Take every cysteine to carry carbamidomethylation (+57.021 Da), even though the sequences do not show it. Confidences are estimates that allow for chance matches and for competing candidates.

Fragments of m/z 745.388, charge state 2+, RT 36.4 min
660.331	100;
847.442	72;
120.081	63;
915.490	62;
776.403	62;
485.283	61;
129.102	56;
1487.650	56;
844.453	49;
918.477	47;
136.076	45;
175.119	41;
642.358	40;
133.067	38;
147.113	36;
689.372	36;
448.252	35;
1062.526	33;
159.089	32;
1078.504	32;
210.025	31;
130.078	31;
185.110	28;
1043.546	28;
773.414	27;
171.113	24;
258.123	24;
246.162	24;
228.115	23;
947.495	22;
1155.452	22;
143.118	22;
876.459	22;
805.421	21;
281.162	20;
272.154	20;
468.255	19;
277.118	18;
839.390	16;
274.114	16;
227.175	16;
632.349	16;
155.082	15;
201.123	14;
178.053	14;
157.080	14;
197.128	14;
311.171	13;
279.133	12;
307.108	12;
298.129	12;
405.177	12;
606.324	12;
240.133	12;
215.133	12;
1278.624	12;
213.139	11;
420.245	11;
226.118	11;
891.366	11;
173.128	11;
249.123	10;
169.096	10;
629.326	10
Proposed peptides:
  VAFEQAAIPDSVSR - confident
Mods: none; Calculated mass: 1488.7573 Da; Order not fixed by the main ion series: V1-A2, F3-E4, P9-D10, S11-S13
Peak labels:
* 120.08 = immonium F
* 143.12 = a2
* 171.11 = b2
* 175.12 = y1
* 405.18 = int. FEQ
* 448.25 = y4
* 660.33 = y6
* 773.41 = y7
* 844.45 = y8
* 915.49 = y9
* 1043.55 = y10

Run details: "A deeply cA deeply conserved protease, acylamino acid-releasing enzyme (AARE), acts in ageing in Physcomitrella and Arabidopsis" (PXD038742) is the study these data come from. The study examines the role of acylamino acid-releasing enzymes (AARE), proteases acting on oxidized proteins, in plant ageing in the moss Physcomitrella and in Arabidopsis. Proteomics here covers immunoprecipitations of Citrine-tagged PpAARE isoforms from Physcomitrella protonema to identify the tagged protein and its interaction partners, including other AARE isoforms. Protonema extracts; anti-GFP (GFP-Trap) immunoprecipitation of Citrine-tagged AARE; SDS-PAGE band excision or on-bead trypsin digestion, C18 StageTips; nanoLC-MS/MS on Orbitrap Q Exactive Plus; Mascot and MaxQuant label-free quantification. The sample: organism: Physcomitrella patens. The proteins underwent trypsin digestion.